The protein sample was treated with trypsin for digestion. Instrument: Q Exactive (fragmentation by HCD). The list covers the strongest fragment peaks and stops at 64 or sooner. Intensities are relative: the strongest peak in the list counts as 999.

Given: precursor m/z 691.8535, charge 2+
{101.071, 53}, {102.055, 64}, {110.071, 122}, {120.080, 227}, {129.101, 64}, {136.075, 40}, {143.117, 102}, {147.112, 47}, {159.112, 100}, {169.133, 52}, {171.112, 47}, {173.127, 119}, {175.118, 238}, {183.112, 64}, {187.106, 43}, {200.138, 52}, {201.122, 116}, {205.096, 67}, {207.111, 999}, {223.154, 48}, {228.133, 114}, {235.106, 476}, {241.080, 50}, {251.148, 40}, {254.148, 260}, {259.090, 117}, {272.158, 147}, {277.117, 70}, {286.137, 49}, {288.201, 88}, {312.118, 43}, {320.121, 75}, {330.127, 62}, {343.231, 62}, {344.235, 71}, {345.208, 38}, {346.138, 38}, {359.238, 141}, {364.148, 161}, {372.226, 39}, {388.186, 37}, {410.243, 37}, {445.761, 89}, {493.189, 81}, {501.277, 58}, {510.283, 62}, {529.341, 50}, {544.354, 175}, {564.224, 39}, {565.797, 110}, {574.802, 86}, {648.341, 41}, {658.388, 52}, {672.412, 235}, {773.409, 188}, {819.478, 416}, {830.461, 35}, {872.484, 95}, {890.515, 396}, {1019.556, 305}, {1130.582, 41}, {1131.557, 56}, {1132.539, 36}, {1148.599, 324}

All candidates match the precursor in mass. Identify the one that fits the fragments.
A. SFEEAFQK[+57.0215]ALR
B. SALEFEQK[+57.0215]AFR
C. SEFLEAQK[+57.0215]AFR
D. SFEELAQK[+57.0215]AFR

Best fit: A

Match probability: 0.90
Marked peaks: 101.071 imm Q; 102.055 imm E; 120.080 imm F; 175.118 y1; 207.111 a2; 235.106 b2; 241.080 int(EE-H2O); 259.090 int(EE); 277.117 int(FE); 288.201 y2; 312.118 int(EEA-H2O); 330.127 int(EEA); 346.138 b3-H2O; 359.238 y3; 364.148 b3; 410.243 y6++; 445.761 y7++; 493.189 b4; 501.277 y8-H2O++; 510.283 y8++; 544.354 y4; 564.224 b5; 565.797 y9-H2O++; 574.802 y9++; 648.341 y10++; 672.412 y5; 819.478 y6; 890.515 y7; 1019.556 y8; 1130.582 y9-H2O; 1148.599 y9